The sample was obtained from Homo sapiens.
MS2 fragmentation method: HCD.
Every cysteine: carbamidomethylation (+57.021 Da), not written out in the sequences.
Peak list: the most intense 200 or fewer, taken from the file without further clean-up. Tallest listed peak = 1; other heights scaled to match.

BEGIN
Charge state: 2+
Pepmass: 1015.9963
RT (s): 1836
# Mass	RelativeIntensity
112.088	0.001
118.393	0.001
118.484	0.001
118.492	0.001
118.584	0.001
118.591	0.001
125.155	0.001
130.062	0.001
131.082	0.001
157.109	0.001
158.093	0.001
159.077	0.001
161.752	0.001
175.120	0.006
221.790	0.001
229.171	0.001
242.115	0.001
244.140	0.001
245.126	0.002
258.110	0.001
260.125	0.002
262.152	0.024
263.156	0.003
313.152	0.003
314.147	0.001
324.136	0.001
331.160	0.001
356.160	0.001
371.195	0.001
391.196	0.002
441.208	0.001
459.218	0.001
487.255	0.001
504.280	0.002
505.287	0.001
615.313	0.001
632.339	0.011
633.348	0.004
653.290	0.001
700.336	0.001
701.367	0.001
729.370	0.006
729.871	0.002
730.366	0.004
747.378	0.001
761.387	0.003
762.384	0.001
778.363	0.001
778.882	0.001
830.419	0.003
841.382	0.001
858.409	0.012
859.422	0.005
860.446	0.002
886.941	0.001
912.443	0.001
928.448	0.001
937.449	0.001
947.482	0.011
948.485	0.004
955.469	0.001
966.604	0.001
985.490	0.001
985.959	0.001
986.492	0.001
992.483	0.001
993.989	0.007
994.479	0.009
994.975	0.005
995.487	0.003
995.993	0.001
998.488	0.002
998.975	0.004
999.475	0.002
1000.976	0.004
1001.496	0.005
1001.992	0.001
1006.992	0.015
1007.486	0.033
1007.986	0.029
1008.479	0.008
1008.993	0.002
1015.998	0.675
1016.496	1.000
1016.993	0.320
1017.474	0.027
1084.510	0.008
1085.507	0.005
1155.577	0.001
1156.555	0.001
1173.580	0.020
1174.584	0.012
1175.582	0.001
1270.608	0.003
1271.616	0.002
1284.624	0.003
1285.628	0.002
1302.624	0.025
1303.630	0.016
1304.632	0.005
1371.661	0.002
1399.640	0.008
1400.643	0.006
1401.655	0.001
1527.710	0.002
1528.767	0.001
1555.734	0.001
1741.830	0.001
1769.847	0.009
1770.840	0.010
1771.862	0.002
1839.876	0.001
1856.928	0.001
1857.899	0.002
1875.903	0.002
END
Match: SATAQNREPESVEQLESR (99%)
Chemical formula: C81H135N27O34
Calculated mass: 2029.9665 Da
Bonds covered: 15 of 17
Species: Homo sapiens
Measured neutral mass: 2029.978 Da
Residues the ladder does not order: S1-A2, N6-R7
Peak annotations: 175.12 -> y1, 262.15 -> y2, 391.20 -> y3, 504.28 -> y4, 632.34 -> y5, 761.39 -> y6, 860.45 -> y7, 947.48 -> y8, 1173.58 -> y10, 1302.62 -> y11, 159.08 -> b2, 260.13 -> b3, 331.16 -> b4, 459.22 -> b5, 729.37 -> b7, 858.41 -> b8, 955.47 -> b9, 1084.51 -> b10, 1270.61 -> b12, 1399.64 -> b13, 700.34 -> b13^2, 1527.71 -> b14, 1769.85 -> b16, 157.11 -> y1-18, 158.09 -> y1-17, 244.14 -> y2-18, 245.13 -> y2-17, 487.26 -> y4-17, 615.31 -> y5-17, 1155.58 -> y10-18, 1156.56 -> y10-17, 1284.62 -> y11-18, 1555.73 -> y13-17, 778.36 -> y13-17^2, 928.45 -> y16-17^2, 242.12 -> b3-18, 313.15 -> b4-18, 441.21 -> b5-18, 841.38 -> b8-17, 937.45 -> b9-18, 131.08 -> a2, 701.37 -> a7, 830.42 -> a8, 1371.66 -> a13, 1006.99 -> parent-18^2, 1007.49 -> parent-17^2, 1016.00 -> parent^2, 258.11 -> internal EQ, 314.15 -> internal AQN, 371.20 -> internal EQL, 112.09 -> immonium R-17, 263.16 -> y2 isotope, 505.29 -> y4 isotope, 633.35 -> y5 isotope, 762.38 -> y6 isotope, 948.49 -> y8 isotope, 1007.99 -> parent-17^2 isotope, 1008.48 -> parent-17^2 2nd isotope, 1016.50 -> parent^2 isotope, 1016.99 -> parent^2 2nd isotope, 1085.51 -> b10 isotope, 1174.58 -> y10 isotope, 1175.58 -> y10 2nd isotope, 1271.62 -> b12 isotope, 1285.63 -> y11-18 isotope, 1303.63 -> y11 isotope, 1304.63 -> y11 2nd isotope, 1400.64 -> b13 isotope, 1401.66 -> b13 2nd isotope, 1770.84 -> b16 isotope